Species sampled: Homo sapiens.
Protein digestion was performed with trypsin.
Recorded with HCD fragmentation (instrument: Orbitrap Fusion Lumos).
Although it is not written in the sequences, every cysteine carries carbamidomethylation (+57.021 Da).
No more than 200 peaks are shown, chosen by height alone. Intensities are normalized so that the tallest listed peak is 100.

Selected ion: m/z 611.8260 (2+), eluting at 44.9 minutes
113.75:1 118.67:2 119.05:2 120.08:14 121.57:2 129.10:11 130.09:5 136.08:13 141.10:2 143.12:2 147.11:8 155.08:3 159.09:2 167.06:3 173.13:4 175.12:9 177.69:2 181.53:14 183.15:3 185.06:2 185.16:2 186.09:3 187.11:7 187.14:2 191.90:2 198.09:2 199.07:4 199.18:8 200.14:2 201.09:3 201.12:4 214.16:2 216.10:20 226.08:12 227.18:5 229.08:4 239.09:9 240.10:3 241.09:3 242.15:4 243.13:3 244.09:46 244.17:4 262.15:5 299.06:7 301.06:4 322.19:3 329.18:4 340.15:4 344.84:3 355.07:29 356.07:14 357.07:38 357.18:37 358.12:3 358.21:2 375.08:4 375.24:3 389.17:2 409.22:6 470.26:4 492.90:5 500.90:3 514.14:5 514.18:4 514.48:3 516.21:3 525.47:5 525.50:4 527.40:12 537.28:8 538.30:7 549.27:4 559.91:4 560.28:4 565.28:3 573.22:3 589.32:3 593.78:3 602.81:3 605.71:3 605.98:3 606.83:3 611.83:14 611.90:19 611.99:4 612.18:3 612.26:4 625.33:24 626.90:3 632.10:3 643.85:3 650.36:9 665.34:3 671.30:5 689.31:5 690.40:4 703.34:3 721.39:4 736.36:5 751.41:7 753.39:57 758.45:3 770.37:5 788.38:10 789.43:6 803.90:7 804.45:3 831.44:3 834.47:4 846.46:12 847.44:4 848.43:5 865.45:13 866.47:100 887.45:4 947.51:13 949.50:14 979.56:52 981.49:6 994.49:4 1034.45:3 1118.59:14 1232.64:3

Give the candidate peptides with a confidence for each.
NEIIQSYLSR, probability 0.99

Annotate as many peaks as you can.
immonium Y at 136.08; LS-CO internal at 173.13; y1 at 175.12; II-CO internal at 199.18; LS internal at 201.12; IQ-CO internal at 214.16; a2 at 216.10; b2-H2O at 226.08; II internal at 227.18; IQ internal at 242.15; EI internal at 243.13; b2 at 244.09; y2 at 262.15; a3 at 329.18; b3-NH3 at 340.15; b3 at 357.18; y3 at 375.24; b4 at 470.26; y4 at 538.30; y5 at 625.33; y6-NH3 at 736.36; y6 at 753.39; y7 at 866.47; y8 at 979.56

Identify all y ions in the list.
y1, y2, y3, y4, y5, y6, y7 and y8.

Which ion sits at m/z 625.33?
Identity of m/z 625.33: y5 - the last 5 residues (SYLSR), charge 1+.

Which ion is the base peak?
It is y7 at m/z 866.47: the last 7 residues (IQSYLSR), charge 1+.